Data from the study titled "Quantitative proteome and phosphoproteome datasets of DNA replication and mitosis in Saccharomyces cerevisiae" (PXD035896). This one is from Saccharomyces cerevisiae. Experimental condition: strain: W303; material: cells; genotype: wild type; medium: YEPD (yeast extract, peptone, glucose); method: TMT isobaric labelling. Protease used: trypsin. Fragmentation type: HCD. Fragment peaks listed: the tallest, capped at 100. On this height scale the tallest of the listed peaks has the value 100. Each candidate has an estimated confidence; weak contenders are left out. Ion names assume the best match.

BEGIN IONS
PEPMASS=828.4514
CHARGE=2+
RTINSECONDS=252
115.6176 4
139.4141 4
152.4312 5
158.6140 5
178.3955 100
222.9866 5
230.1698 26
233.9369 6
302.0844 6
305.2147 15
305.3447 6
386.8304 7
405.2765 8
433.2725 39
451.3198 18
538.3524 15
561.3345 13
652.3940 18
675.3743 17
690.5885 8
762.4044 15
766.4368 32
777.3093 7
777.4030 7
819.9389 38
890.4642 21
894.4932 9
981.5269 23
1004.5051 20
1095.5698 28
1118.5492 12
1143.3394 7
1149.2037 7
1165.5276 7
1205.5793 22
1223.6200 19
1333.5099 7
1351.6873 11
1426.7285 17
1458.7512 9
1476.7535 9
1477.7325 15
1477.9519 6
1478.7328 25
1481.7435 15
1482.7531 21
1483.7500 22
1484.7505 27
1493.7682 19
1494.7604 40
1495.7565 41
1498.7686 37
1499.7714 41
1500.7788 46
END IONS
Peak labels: 451.3198 (y1 +K(tmtpro)), 538.3524 (y2 +S), 652.3940 (y3 +N), 766.4368 (y4 +N), 894.4932 (y5 +Q), 981.5269 (y6 +S), 1095.5698 (y7 +N), 1223.6200 (y8 +Q), 433.2725 (b1 +(tmtpro)-Q), 561.3345 (b2 +Q), 675.3743 (b3 +N), 762.4044 (b4 +S), 890.4642 (b5 +Q), 1004.5051 (b6 +N), 1118.5492 (b7 +N), 1205.5793 (b8 +S), 405.2765 (a1), 819.9389 (precursor-17^2+), 305.2147 (tag ion)
Proposed peptides:
  (tmtpro)-QQNSQNNSK(tmtpro) 0.99
Intensity explained: 38%
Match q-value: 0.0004
Order not shown by the fragments: none